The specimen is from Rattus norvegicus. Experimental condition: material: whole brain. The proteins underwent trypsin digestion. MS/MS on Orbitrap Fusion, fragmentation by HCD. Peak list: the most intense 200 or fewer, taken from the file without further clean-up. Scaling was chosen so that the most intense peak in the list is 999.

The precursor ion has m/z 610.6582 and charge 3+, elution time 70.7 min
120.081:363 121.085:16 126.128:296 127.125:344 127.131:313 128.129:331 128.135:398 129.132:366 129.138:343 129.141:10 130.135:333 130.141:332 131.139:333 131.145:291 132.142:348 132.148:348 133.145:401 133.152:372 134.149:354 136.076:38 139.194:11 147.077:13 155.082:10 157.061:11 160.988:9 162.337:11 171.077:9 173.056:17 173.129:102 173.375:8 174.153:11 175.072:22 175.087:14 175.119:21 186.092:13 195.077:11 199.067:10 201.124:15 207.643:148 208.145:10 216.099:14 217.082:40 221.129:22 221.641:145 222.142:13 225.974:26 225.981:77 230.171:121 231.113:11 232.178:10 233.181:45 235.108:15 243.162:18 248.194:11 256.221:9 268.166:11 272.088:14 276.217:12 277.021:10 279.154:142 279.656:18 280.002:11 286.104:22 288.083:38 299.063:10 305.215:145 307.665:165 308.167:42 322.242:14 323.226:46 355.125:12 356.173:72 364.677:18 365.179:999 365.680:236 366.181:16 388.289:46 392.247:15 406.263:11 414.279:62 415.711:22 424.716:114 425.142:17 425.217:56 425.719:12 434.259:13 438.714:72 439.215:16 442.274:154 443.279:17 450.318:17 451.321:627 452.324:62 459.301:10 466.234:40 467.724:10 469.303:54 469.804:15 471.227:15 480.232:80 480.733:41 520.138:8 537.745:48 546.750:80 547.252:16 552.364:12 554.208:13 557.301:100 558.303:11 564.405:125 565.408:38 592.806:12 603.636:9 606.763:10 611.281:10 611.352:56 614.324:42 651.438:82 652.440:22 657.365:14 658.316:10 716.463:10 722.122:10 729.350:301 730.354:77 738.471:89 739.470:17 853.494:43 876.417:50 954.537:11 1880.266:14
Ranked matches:
1. (+304.21)-HDGDFTDSSLK(+304.21), confident
Modifications: a TMTpro tag on the N-terminus and a TMTpro tag on K11; Molecular formula: C67[13C]14H126N16[15N]4O27; Calculated monoisotopic mass: 1828.9452 Da; Share of listed intensity explained: 87%; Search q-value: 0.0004; Protein: ArfGAP with RhoGAP domain, ankyrin repeat and PH domain 2 (Arap2, A0ABK0LIB6); Protein's organism: Rattus norvegicus; Neutral mass: 1828.953 Da; Residues whose order the peaks leave open: none
Ion assignments: 365.18 -> b(4)++; 451.32 -> y(1); 133.15 -> reporter ion; 128.14 -> reporter ion; 133.15 -> reporter ion; 129.13 -> reporter ion; 120.08 -> Imm-F; 134.15 -> reporter ion; 132.15 -> reporter ion; 132.14 -> reporter ion; 127.13 -> reporter ion; 129.14 -> reporter ion; 131.14 -> reporter ion; 130.14 -> reporter ion; 130.14 -> reporter ion; 128.13 -> reporter ion; 127.13 -> reporter ion; 729.35 -> b(4); 126.13 -> reporter ion; 131.15 -> reporter ion; 365.68 -> b(4)++ isotope; 307.67 -> b(3)++; 442.27 -> b(1); 221.64 -> b(1)++; 305.22 -> whole tag; 279.15 -> b(2)++; 564.41 -> y(2); 173.13 -> int SL-CO; 557.30 -> b(2); 738.47 -> y(4); 651.44 -> y(3); 480.23 -> b(6)-H2O++; 546.75 -> b(7)++; 730.35 -> b(4) isotope; 438.71 -> b(5)++; 356.17 -> b(4)-H2O++; 414.28 -> a(1); 452.32 -> y(1) isotope; 876.42 -> b(5); 537.75 -> b(7)-H2O++; 853.49 -> y(5); 308.17 -> b(3)++ isotope; 614.32 -> b(3); 480.73 -> b(6)-H2O++ isotope; 217.08 -> int TD; 288.08 -> int DGD; 565.41 -> y(2) isotope; 652.44 -> y(3) isotope; 175.07 -> int SS; 279.66 -> b(2)++ isotope; 739.47 -> y(4) isotope; 443.28 -> b(1) isotope; 173.06 -> int DG; 366.18 -> b(4)++ 2nd isotope; 121.09 -> Imm-F isotope; 547.25 -> b(7)++ isotope; 439.22 -> b(5)++ isotope; 201.12 -> int SL; 147.08 -> int SS-CO; 222.14 -> b(1)++ isotope; 157.06 -> int SS-H2O; 558.30 -> b(2) isotope; 954.54 -> y(6); 129.14 -> reporter ion